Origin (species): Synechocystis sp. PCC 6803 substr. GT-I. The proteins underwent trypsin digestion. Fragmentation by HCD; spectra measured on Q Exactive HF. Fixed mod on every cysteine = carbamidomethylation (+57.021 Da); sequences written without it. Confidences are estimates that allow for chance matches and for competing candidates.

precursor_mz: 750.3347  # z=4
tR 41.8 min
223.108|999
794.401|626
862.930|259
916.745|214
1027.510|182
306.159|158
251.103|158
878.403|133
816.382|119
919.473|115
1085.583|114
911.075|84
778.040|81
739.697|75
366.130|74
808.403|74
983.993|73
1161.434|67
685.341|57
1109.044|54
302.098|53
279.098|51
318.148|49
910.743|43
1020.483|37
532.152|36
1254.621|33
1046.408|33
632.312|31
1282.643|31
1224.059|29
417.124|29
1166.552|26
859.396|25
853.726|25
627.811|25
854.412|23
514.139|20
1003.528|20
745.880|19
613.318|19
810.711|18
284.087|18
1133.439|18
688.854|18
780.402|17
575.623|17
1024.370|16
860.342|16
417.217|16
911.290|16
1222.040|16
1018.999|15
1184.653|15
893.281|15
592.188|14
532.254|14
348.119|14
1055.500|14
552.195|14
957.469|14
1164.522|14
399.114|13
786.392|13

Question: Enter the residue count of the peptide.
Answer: Residues: 25.

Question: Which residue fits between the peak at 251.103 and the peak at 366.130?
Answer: Gap of 115.027 observed, consistent with residue mass 115.027 for aspartate (D).

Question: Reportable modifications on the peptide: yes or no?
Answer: No modifications to list.

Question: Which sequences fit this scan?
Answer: SYDGEDDYSELHPNISRPDIYPEMR
Conf.: near certain
Close rivals: none

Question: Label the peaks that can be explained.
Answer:
223.108 a2
251.103 b2
279.098 internal-YD
284.087 internal-DGE-H2O
302.098 internal-DGE
306.159 y2
348.119 b3-H2O
366.130 b3
417.124 internal-DGED
532.254 y4
552.195 b5
575.623 y14+++
613.318 y15+++
632.312 y10++
685.341 y17+++
688.854 y11++
739.697 y18+++
745.880 y12++
778.040 y19+++
794.401 y13++
808.403 y6
816.382 y20+++
854.412 y14-NH3++
859.396 y21+++
862.930 y14++
878.403 y22+++
916.745 y23+++
919.473 y15++
983.993 y16++
1018.999 y17-NH3++
1020.483 y8
1027.510 y17++
1109.044 y18++
1166.552 y19++
1224.059 y20++

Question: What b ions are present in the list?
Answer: b2, b3 and b5.

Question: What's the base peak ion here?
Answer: At m/z 223.108 the ion is a2, which denotes the first 2 residues (SY), charge 1+, minus CO.